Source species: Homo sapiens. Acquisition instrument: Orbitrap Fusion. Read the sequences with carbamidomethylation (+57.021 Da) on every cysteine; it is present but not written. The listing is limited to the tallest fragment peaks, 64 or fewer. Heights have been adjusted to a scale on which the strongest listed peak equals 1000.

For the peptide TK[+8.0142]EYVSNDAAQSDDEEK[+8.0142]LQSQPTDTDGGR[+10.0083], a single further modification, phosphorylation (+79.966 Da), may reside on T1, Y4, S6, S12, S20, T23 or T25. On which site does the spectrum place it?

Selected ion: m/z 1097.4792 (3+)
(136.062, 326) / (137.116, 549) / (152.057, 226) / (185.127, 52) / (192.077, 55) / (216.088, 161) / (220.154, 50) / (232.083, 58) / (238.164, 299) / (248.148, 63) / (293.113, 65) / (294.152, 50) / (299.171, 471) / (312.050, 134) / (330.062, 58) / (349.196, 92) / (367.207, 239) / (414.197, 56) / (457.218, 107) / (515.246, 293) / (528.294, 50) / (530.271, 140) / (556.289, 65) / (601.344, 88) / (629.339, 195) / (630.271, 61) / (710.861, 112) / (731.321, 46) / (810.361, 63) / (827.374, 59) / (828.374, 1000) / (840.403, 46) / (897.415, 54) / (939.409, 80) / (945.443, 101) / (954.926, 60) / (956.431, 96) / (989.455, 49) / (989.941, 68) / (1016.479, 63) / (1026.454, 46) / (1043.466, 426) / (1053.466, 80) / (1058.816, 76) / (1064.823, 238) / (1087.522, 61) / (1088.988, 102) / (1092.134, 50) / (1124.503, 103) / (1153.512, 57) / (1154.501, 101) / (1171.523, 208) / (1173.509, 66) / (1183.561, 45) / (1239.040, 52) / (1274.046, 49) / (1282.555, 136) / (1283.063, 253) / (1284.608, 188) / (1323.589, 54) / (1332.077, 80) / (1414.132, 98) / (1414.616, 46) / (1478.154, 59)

Result: site S12, TK[+8.0142]EYVSNDAAQS[+79.9663]DDEEK[+8.0142]LQSQPTDTDGGR[+10.0083]. S12 fits b8 at 945.443, b9 at 1016.479 and b10 at 1087.522; the alternative, S6, fails to. When tested against b4 at 530.271, b5 at 629.339 and b8 at 945.443, the placement at S12 holds and the placement at Y4 does not. Looking at y13^2 at 710.861, y10 at 1043.466 and y11 at 1171.523, the match is with S12, not with S20.

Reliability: 0.99
What each peak is: 828.374 y8; 299.171 y3; 1043.466 y10; 238.164 b2; 515.246 y5; 1283.063 y24-98^2+i; 367.207 b3; 1064.823 precursor-98^3; 1171.523 y11; 629.339 b5; 1284.608 y12; 530.271 b4; 1282.555 y24-98^2; 710.861 y13^2; 1088.988 y20-98^2; 945.443 b8; 1154.501 y11-17; 956.431 y9; 349.196 b3-18; 601.344 a5; 939.409 y9-17; 1053.466 y19-98^2; 293.113 int EY; 810.361 y8-18; 1016.479 b9; 1087.522 b10; 630.271 y6; 954.926 y17^2; 1478.154 y27-98^2; 1153.512 y11-18; 414.197 y4; 897.415 y16^2; 1239.040 y23-98^2; 185.127 y1; 528.294 int K[+8.0142]EYV; 220.154 b2-18; 731.321 y7